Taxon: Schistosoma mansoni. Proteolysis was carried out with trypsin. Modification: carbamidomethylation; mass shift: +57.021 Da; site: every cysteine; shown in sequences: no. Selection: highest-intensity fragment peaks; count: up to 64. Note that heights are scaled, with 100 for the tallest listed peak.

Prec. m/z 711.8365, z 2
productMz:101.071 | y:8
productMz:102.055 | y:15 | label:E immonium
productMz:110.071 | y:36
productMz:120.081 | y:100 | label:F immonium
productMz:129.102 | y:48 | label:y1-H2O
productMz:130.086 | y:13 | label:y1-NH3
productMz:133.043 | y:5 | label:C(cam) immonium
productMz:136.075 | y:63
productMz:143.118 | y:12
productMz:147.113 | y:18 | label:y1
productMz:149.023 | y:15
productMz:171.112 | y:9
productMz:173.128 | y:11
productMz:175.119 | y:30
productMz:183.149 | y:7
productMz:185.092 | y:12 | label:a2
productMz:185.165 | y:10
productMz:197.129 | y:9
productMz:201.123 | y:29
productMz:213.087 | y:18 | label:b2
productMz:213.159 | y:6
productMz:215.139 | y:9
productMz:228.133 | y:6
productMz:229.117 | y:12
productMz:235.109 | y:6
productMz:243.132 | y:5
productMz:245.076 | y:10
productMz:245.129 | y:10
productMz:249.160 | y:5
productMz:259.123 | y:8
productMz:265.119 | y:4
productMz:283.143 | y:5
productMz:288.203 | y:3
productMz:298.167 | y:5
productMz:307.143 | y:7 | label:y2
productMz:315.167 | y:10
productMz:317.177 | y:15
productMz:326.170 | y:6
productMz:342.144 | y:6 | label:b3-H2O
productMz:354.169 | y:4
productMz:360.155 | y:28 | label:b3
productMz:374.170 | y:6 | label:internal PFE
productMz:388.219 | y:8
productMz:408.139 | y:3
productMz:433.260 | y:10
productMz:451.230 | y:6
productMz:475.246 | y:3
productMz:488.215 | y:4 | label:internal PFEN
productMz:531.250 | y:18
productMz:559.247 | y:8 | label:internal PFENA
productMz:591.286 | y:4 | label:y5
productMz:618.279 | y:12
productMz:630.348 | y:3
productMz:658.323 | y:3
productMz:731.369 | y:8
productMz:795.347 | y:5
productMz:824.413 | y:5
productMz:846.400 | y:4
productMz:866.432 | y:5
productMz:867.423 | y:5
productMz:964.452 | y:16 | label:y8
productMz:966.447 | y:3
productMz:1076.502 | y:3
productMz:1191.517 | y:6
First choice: DPFVPFENAVCK, almost certain
PTMs: only the fixed ones
Formula: C65H95N15O19S
Calculated monoisotopic mass: 1421.6649 Da
Species: Schistosoma mansoni
Precursor neutral mass: 1421.658 Da
Residues whose order the peaks leave open: D1-P2, P5-E7, N8-V10